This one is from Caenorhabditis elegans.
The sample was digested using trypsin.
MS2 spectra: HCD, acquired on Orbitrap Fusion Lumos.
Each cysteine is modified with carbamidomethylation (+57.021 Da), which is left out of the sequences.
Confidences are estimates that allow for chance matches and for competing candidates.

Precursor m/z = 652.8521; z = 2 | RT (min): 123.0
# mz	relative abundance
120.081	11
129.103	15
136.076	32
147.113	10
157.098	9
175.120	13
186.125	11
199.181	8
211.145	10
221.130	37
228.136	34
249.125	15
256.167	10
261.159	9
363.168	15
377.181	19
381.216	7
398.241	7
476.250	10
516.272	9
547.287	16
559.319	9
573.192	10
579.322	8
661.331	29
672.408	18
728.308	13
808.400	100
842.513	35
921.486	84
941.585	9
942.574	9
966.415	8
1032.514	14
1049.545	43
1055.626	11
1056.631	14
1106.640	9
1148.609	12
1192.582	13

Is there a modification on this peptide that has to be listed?
None.

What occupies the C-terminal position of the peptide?
Arginine (R).

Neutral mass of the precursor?
1303.690 Da, i.e. (m/z − 1.00728) × 2.

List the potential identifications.
GVVQLFNAVSDR
Assignment confidence: very strong

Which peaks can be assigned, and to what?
[(120.081, "imm F"), (129.103, "a2"), (157.098, "b2"), (175.120, "y1"), (228.136, "int(VQ)"), (256.167, "b3"), (261.159, "int(LF)"), (377.181, "y3"), (476.250, "y4"), (516.272, "y9-H2O²⁺"), (547.287, "y5"), (661.331, "y6"), (808.400, "y7"), (921.486, "y8"), (1032.514, "y9-NH3"), (1049.545, "y9"), (1148.609, "y10")]

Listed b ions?
b2 and b3.

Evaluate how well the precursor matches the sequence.
The error is +0.9 ppm relative to the theoretical m/z of 652.8515.

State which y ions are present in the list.
y1, y3, y4, y5, y6, y7, y8, y9 and y10.